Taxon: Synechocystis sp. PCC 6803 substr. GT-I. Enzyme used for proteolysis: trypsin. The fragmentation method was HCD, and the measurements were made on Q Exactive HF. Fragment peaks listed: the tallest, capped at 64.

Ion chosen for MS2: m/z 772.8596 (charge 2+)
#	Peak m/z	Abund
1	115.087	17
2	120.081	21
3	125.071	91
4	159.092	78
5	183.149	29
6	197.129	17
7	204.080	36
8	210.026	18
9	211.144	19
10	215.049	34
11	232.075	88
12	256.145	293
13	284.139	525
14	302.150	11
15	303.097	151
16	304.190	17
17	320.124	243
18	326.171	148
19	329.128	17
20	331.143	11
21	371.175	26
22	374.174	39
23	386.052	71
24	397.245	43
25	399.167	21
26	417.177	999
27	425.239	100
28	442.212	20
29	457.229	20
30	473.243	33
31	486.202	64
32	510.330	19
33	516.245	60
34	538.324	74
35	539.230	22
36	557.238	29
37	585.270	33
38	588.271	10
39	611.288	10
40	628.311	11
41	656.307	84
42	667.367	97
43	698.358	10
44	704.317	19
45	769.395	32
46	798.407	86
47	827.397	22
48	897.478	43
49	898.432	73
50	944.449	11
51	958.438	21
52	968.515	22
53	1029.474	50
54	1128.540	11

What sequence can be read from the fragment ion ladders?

Precursor record: m/z 772.8596 | charge 2+ | neutral mass 1543.705 Da.

Start at 19.018 (water plus a proton) and follow the y series from the C-terminus:
y2 320.124: +301.106 = a gap, perhaps D + W
y3 417.177: +97.053 = P
y4 516.245: +99.068 = V
End of the y ladder to MH+: 1028.47 = an unresolved gap

b series | from N-terminus | start H+ (1.007):
b2 232.075: +231.068 = a gap, perhaps A + C(+57.02)
b3 329.128: +97.053 = P
b4 442.212: +113.084 = L/I
b5 557.238: +115.026 = D
b6 656.307: +99.069 = V
b7 769.395: +113.088 = L/I
b8 898.432: +129.037 = E
b9 1029.474: +131.042 = M
b10 1128.540: +99.066 = V
How far from the last b ion to MH+ minus water? 398.16 = an unresolved gap

Reading, N- to C-terminus: <gap 231.068>PLDVLEMVP<gap 301.106> (unresolved stretches are given as masses). Read L as L or I.

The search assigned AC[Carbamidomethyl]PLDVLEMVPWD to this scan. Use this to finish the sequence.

- AC[Carbamidomethyl]: calculated 231.068, observed 231.068
- WD: calculated 301.106, observed 301.106
Calculated mass 1543.705 Da; observed 1543.705 Da.

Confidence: 99%
Fragment assignments: 417.177 y3 | 284.139 internal PW | 256.145 internal PW-28 | 320.124 y2 | 326.171 internal PLD | 425.239 internal PLDV | 667.367 internal PLDVLE | 232.075 b2 | 656.307 b6 | 159.092 immonium W | 538.324 internal PLDVL | 898.432 b8 | 486.202 internal C[Carbamidomethyl]PLD | 516.245 y4 | 1029.474 b9 | 374.174 internal LEM | 204.080 a2 | 473.243 internal VLEM | 769.395 b7 | 183.149 internal PL-28 | 557.238 b5 | 371.175 internal C[Carbamidomethyl]PL | 539.230 b5-18 | 399.167 y3-18 | 442.212 b4 | 457.229 internal DVLE | 211.144 internal PL | 197.129 internal VP | 329.128 b3 | 628.311 a6 | 1128.540 b10